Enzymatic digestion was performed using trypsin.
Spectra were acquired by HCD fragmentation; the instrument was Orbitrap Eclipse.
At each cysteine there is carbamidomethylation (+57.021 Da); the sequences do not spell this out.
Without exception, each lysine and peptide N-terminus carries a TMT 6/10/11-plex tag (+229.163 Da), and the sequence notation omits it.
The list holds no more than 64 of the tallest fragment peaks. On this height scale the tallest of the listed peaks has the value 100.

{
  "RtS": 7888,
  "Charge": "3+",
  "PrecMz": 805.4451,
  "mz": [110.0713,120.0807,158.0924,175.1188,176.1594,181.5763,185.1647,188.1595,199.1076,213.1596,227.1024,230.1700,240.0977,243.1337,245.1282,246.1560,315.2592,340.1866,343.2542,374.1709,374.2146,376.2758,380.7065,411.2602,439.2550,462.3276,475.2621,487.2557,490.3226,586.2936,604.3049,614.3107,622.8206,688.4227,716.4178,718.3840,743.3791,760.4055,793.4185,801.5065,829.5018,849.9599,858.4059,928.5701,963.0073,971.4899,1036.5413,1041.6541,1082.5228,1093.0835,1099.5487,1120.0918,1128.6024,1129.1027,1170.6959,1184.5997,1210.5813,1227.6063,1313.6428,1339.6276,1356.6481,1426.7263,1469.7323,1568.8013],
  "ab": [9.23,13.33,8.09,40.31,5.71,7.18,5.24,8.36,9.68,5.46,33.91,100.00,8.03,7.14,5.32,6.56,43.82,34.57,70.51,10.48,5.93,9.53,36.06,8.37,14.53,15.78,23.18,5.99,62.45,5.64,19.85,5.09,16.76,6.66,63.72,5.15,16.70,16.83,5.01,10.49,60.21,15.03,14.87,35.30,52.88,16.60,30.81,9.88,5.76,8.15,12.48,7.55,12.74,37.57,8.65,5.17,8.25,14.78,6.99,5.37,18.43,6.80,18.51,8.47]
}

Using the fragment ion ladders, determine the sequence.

The neutral mass of the precursor (m/z 805.4451, 3+) is 2413.313 Da.

Take water plus a proton (19.018) as the start and read the y series from the C-terminus:
y1 175.1188: +156.1010 = R
y2 246.1560: +71.0372 = A
y3 374.2146: +128.0586 = Q
y4 475.2621: +101.0475 = T
y5 604.3049: +129.0428 = E
y6 760.4055: +156.1006 = R
Remaining mass between the last y ion and MH+: 1653.92 = an unread stretch

b series (read from the N-terminus; start 1.007, a proton):
b1 343.2542: +342.2469 = L/I with the terminal +229.16
b2 490.3226: +147.0684 = F
b4 716.4178: +226.0952 = possibly E + P
b5 829.5018: +113.0840 = L/I
b6 928.5701: +99.0683 = V
b7 1041.6541: +113.0840 = L/I
b8 1170.6959: +129.0418 = E

From b 1170.6959, y 760.4055 and the neutral mass: 484.23 = an unread stretch

Putting the steps together: LF[226.0952]LVLE[484.23]RETQAR. This is not a full sequence. Any L could be I.

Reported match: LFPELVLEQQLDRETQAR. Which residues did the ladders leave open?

- PE: calculated 226.095, observed 226.0952
- QQLD: calculated 484.228, observed 484.23
The whole peptide comes to 2413.317 Da, against 2413.313 measured.

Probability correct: 99%
Assignments: immonium F = 120.0807, y1-NH3 = 158.0924, y1 = 175.1188, internal-LV-CO = 185.1647, internal-PE-CO = 199.1076, internal-LV = 213.1596, internal-PE = 227.1024, cleaved tag = 230.1700, internal-EL = 243.1337, internal-FP = 245.1282, y2 = 246.1560, a1 = 315.2592, internal-PEL = 340.1866, b1 = 343.2542, internal-FPE = 374.1709, y3 = 374.2146, y6++ = 380.7065, internal-PELV = 439.2550, a2 = 462.3276, y4 = 475.2621, internal-FPEL = 487.2557, b2 = 490.3226, y5-H2O = 586.2936, y5 = 604.3049, y10-NH3++ = 614.3107, y10++ = 622.8206, a4 = 688.4227, b4 = 716.4178, y6-NH3 = 743.3791, y6 = 760.4055, y13++ = 793.4185, a5 = 801.5065, b5 = 829.5018, y14++ = 849.9599, y7-NH3 = 858.4059, b6 = 928.5701, y16++ = 963.0073, y8-NH3 = 971.4899, y17++ = 1036.5413, b7 = 1041.6541, y9-NH3 = 1099.5487, b8 = 1170.6959, y10-NH3 = 1227.6063, y11-NH3 = 1356.6481, y12-NH3 = 1469.7323, y13-NH3 = 1568.8013